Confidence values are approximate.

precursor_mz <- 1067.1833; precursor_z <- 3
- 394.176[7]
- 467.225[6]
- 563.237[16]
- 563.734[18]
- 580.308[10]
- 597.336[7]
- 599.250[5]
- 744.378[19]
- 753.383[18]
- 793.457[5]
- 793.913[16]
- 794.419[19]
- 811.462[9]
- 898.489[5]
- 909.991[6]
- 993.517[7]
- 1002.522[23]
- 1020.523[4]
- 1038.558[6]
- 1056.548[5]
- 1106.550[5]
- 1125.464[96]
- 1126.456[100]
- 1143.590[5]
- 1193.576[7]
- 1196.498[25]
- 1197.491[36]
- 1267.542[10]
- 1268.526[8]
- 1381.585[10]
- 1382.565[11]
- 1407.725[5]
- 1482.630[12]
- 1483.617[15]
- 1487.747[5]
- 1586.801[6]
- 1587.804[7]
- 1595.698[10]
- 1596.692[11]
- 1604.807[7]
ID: QAGINITLSSASFNTVITNAAPC[+57.0215]TSSQASC[+57.0215]K
Estimated confidence: highly likely
Modifications: carbamidomethylation on C23 and carbamidomethylation on C30 | Chemical formula: C132H219N39O49S2 | Calculated monoisotopic mass: 3198.5285 Da | Bond coverage: 12 of 30 | Protein: Periplasmic oligopeptide-binding protein (oppA, A0A0D8FXN5) | Species: Ferrimicrobium acidiphilum | Observed mass: 3198.528 Da | Order taken from the database: Q1-I6, T7-L8, S10-A11, F13-V16, P22-A28, S29-K31
Ion assignments:
394.176,y3
467.225,b5-NH3
563.237,y10++
563.734,y10++ isotope
580.308,b6-NH3
597.336,b6
793.457,b8-H2O
811.462,b8
898.489,b9
1038.558,b11-H2O
1056.548,b11
1125.464,y10
1143.590,b12
1196.498,y11
1197.491,y11 isotope
1267.542,y12
1381.585,y13
1482.630,y14
1487.747,b15-H2O
1586.801,b16-H2O
1587.804,b16-NH3
1595.698,y15
1596.692,y15 isotope
1604.807,b16

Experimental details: The sample was sourced from Ferrimicrobium acidiphilum DSM 19497. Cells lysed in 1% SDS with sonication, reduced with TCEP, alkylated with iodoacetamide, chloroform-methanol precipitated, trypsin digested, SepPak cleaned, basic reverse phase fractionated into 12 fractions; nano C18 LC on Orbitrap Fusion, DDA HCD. The sample: strain: DSM 19497; material: cells. Digestion protease: trypsin. Spectra were recorded on Orbitrap Fusion using HCD fragmentation.